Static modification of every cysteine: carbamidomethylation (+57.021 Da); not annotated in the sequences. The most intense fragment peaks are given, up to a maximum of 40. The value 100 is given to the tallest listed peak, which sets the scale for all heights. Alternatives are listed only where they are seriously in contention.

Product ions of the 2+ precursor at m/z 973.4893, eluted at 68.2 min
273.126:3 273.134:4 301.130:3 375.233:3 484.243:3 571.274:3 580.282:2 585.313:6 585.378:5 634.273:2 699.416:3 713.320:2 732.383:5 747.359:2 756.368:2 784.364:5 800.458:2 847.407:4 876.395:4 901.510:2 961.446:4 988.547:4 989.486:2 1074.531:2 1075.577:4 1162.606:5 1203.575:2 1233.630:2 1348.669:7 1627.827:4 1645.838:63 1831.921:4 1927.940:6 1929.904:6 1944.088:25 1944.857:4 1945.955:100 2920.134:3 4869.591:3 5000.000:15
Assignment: NWPSLDASSSTTNPISIR
Posterior probability: 0.99
PTMs: none
Elemental formula: C83H132N24O30
Theoretical neutral mass: 1944.9541 Da
Error: +5.1 ppm
Share of listed intensity explained: 70%
Bonds covered: 12 of 17
Fragment matches:
375.23 y3
585.38 y5
699.42 y6
800.46 y7
901.51 y8
988.55 y9
1075.58 y10
1162.61 y11
1233.63 y12
1348.67 y13
1645.84 y16
1831.92 y17
301.13 b2
713.32 b6
784.36 b7
1627.83 y16-H2O
580.28 b5-H2O
273.13 a2
756.37 a7
1945.96 prec
484.24 internal PSLDA
571.27 internal PSLDAS

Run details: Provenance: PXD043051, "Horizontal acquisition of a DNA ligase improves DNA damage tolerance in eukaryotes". Origin (species): Adineta vaga. Experimental condition: material: whole animal soluble protein extract. The digestion used trypsin. Spectra were acquired on timsTOF Pro.